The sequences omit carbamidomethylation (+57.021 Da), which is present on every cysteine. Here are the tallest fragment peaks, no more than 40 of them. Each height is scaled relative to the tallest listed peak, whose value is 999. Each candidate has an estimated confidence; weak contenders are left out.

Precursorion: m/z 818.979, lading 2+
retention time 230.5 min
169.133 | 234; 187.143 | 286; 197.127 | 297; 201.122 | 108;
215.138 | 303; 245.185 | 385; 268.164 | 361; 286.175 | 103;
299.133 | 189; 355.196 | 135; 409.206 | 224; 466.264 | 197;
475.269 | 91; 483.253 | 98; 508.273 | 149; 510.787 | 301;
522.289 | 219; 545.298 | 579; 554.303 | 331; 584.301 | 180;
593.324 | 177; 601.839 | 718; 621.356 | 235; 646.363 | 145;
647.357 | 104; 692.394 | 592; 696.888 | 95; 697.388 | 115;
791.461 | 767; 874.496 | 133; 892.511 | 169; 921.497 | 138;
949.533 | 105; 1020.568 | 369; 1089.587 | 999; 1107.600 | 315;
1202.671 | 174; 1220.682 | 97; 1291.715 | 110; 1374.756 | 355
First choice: VPPDVLAVTGASLATLL, probability 0.65 or PVPDVLAVTGASLATLL, probability 0.30
These differ by one swap of neighbours.
Precursor neutral mass: 1635.943 Da
Peak assignments for the first candidate: 169.133 [a2], 187.143 [int. TL-CO], 197.127 [b2], 201.122 [int. VT], 215.138 [int. TL], 245.185 [y2], 268.164 [int. LAT-H2O], 286.175 [int. LAT], 409.206 [b4], 508.273 [b5], 522.289 [int. PPDVL], 593.324 [int. PPDVLA], 621.356 [b6], 692.394 [b7], 791.461 [b8], 874.496 [b9-H2O], 892.511 [b9], 949.533 [b10], 1020.568 [b11], 1089.587 [b12-H2O], 1107.600 [b12], 1202.671 [b13-H2O], 1220.682 [b13], 1291.715 [b14], 1374.756 [b15-H2O]

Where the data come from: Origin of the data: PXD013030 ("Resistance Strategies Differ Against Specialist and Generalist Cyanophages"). Sample conditions: organism: Synechococcus; treatment: cyanophage infection. enzyme=trypsin. Instrument: Q Exactive, HCD.